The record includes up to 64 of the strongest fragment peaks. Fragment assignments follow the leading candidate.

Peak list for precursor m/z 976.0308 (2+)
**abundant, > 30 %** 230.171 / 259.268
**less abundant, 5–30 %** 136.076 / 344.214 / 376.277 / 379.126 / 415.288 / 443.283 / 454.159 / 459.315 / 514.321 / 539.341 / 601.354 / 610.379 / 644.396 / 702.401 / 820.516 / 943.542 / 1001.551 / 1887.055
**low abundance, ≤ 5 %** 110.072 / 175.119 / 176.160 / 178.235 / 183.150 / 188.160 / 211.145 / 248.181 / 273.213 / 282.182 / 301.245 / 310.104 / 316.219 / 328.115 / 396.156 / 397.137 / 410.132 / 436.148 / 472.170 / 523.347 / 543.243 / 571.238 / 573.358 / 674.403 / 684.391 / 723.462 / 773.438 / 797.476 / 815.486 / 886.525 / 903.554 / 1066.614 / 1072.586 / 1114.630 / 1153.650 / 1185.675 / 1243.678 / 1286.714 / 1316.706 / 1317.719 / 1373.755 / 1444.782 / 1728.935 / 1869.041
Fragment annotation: {"376.277": "y_1 +K[TMT6plex]", "344.214": "b_1 +[TMT6plex]-N", "443.283": "b_2 +V", "514.321": "b_3 +A", "601.354": "b_4 +S", "702.401": "b_5 +T", "815.486": "b_6 +L", "1001.551": "b_8 +EG", "1114.630": "b_9 +L", "1243.678": "b_10 +E", "459.315": "y_2-CH4SO", "644.396": "y_4-CH4SO", "773.438": "y_5-CH4SO", "886.525": "y_6-CH4SO", "943.542": "y_7-CH4SO", "1072.586": "y_8-CH4SO", "1185.675": "y_9-CH4SO", "1286.714": "y_10-CH4SO", "1373.755": "y_11-CH4SO", "1444.782": "y_12-CH4SO", "684.391": "b_5-H2O", "797.476": "b_6-H2O", "316.219": "a_1", "415.288": "a_2", "573.358": "a_4", "674.403": "a_5", "230.171": "whole tag"}
Proposed peptide: [TMT6plex]-NVASTLEGLEGQM[Oxidation]K[TMT6plex], probability 99%
Modifications: a TMT 6/10/11-plex tag on the N-terminus, oxidation on M13 and a TMT 6/10/11-plex tag on K14 | Chemical formula: C77[13C]8H145N19[15N]2O28S | Calculated monoisotopic mass: 1950.0498 Da | Precursor error: -1.4 ppm | Share of listed intensity explained: 40% | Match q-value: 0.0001 | Stretches of unproven order: E7-G8, G11-M13

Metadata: The sample material stems from Bacillus subtilis PY79. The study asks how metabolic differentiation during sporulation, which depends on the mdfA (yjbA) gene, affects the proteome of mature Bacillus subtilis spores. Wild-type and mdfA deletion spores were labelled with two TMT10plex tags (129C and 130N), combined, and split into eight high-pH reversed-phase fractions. Experimental condition: strain: PY79; material: mature spores; extract: high pH reversed-phase peptide fraction; fraction: 3. The proteins had been digested by trypsin. Instrument for these spectra: Orbitrap Fusion.